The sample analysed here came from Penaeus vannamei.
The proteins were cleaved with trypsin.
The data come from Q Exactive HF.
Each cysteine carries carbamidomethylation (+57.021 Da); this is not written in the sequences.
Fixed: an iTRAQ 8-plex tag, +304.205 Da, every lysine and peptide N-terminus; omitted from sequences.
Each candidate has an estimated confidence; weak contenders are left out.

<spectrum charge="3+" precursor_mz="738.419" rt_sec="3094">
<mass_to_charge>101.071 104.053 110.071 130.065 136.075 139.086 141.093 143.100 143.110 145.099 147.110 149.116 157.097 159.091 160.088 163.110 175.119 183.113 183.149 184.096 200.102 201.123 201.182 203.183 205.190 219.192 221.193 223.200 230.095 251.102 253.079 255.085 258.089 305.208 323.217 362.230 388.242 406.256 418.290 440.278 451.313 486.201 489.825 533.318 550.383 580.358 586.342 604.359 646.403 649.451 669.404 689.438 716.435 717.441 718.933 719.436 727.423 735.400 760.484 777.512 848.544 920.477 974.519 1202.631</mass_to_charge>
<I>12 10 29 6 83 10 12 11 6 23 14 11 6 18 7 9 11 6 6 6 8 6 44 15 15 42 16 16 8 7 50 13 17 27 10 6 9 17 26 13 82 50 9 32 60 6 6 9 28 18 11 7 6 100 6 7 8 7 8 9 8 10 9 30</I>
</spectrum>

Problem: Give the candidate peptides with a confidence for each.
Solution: LDLAPCLDYAQVVK - very high

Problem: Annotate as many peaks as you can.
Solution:
* 451.313 = y1
* 550.383 = y2
* 649.451 = y3
* 777.512 = y4
* 848.544 = y5
* 418.290 = b1
* 533.318 = b2
* 646.403 = b3
* 717.441 = b4
* 974.519 = b6
* 1202.631 = b8
* 760.484 = y4-NH3
* 200.102 = int(AQ)
* 230.095 = int(PC-CO)
* 258.089 = int(PC)
* 486.201 = int(PCLD)
* 101.071 = imm Q
* 136.075 = imm Y
Likely interfering peptide: TPTMAGGLFSIDKEYFEK, charge 4, m/z 737.41; its peaks: y2 580.358, b3 604.359, y3 727.423, b4 735.400, b7 920.477